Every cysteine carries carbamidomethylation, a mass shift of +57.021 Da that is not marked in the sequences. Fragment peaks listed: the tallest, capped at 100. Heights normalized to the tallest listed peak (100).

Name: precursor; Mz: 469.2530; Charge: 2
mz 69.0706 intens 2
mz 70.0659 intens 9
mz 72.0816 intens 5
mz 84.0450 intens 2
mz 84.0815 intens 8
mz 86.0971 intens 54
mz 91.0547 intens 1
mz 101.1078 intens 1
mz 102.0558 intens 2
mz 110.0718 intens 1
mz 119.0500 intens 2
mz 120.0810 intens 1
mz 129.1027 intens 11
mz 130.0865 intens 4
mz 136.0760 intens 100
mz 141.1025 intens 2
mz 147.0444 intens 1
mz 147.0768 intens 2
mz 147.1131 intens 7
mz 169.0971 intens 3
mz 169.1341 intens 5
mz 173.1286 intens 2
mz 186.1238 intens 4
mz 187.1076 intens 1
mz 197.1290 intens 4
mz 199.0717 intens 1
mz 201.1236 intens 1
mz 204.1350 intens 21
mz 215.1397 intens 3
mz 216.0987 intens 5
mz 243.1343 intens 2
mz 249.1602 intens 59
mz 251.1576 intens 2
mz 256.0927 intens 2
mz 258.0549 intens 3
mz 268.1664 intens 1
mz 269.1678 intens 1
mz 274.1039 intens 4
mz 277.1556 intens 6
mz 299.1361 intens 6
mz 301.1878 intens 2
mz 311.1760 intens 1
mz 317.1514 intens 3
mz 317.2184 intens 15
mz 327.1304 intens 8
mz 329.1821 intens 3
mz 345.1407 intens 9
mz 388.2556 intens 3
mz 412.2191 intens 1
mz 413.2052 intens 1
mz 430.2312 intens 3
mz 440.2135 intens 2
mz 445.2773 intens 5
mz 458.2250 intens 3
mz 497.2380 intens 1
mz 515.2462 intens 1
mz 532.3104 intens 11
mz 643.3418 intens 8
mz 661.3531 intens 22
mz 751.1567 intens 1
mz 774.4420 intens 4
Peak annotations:
147.1131  y1
204.1350  y2
317.2184  y3
388.2556  y4
445.2773  y5
532.3104  y6
661.3531  y7
774.4420  y8
277.1556  b2
129.1027  y1-H2O
130.0865  y1-NH3
186.1238  y2-H2O
187.1076  y2-NH3
643.3418  y7-H2O
249.1602  a2
215.1397  int(IE-CO)
216.0987  int(SGA)
243.1343  int(IE)
256.0927  int(ESG-H2O)
274.1039  int(ESG)
329.1821  int(SGAL)
345.1407  int(ESGA)
84.0450  immonium E-H2O
84.0815  immonium K-NH3
86.0971  immonium L/I
101.1078  immonium K
102.0558  immonium E
136.0760  immonium Y
Best hit: YIESGALGK
Certainty: 99%
Monoisotopic mass: 936.4916 Da | Mass error: -0.2 ppm | Backbone bonds with an ion: 8 of 8 | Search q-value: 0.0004 | Source protein: H(+)-exporting diphosphatase (PF3D7_1456800, Q8IKR1) | Taxon: Plasmodium falciparum

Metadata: This one is from Plasmodium falciparum 3D7. Enzyme used for proteolysis: trypsin. The mass spectrometer used was Q Exactive HF, with HCD as the fragmentation method.